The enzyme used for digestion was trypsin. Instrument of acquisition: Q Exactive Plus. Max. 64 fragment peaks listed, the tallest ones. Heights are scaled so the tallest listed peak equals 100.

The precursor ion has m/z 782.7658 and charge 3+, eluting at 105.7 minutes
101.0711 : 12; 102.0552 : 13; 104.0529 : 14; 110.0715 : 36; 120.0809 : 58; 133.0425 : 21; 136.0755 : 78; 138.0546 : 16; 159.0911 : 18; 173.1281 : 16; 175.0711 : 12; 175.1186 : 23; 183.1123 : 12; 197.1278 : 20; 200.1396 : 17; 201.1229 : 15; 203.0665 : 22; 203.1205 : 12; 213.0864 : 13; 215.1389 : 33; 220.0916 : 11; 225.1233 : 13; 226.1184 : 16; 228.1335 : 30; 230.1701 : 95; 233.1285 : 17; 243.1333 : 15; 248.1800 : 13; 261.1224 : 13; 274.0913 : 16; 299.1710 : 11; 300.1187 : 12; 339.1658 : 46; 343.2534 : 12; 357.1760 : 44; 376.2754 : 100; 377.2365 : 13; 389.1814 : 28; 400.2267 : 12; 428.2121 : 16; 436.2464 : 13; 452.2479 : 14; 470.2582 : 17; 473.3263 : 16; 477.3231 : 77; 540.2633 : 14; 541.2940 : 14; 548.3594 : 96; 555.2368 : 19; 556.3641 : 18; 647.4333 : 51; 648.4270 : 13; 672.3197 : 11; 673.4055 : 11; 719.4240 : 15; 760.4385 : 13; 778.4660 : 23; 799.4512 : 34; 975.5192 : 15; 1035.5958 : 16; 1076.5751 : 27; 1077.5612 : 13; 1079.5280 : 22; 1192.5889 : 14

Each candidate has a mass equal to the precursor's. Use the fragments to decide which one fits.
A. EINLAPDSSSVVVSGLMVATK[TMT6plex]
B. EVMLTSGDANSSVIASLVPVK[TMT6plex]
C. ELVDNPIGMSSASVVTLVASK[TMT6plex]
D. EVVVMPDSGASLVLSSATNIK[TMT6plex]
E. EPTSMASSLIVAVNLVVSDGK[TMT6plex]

It's A: EINLAPDSSSVVVSGLMVATK[TMT6plex]. Counting the matched b and y ions gives 10 for A, 1 for B, 2 for C, 1 for D and 1 for E.

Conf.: confident
Peak assignments:
mz,ion
376.28,y1
548.36,y3
230.17,cleaved tag
477.32,y2
647.43,y4
339.17,b3-H2O
357.18,b3
215.14,a2
389.18,int(SGLM)
778.47,y5
470.26,b4
1035.60,y8
243.13,b2
104.05,imm. M
541.29,b5
452.25,b4-H2O
102.06,a1
225.12,b2-H2O
300.12,int(PDS)
299.17,int(NLA)